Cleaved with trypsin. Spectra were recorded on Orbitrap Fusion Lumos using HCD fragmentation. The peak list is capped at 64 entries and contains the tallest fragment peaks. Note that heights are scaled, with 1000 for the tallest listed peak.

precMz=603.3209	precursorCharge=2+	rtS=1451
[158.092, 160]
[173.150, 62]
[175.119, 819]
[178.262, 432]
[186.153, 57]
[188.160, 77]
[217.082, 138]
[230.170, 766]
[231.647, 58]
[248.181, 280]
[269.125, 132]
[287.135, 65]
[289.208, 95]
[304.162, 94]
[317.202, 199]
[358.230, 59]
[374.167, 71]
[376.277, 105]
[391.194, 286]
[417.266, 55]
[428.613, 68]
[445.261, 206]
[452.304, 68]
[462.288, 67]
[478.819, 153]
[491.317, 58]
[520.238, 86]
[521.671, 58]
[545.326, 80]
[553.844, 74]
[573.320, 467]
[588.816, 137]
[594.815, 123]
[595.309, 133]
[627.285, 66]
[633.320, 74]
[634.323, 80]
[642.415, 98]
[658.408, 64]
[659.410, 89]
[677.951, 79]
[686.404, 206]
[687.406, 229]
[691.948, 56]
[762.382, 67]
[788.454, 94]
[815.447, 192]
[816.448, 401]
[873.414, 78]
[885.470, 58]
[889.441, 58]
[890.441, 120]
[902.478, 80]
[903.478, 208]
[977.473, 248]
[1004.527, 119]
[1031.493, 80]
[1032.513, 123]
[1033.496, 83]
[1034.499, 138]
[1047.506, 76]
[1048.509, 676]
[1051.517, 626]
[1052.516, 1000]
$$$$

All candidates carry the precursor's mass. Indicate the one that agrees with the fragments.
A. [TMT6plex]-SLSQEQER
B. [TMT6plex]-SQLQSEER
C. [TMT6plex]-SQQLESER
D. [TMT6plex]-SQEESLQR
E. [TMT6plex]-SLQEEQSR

C = [TMT6plex]-SQQLESER. Count of matched b and y ions: 5 for A, 8 for B, 12 for C, 5 for D and 3 for E.

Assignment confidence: 0.99
Labelled peaks: 175.119 y_1, 304.162 y_2, 391.194 y_3, 520.238 y_4, 633.320 y_5, 889.441 y_7, 317.202 b_1, 445.261 b_2, 573.320 b_3, 686.404 b_4, 815.447 b_5, 902.478 b_6, 158.092 y_1-NH3, 287.135 y_2-NH3, 374.167 y_3-NH3, 289.208 a_1, 417.266 a_2, 545.326 a_3, 658.408 a_4, 230.170 tag ion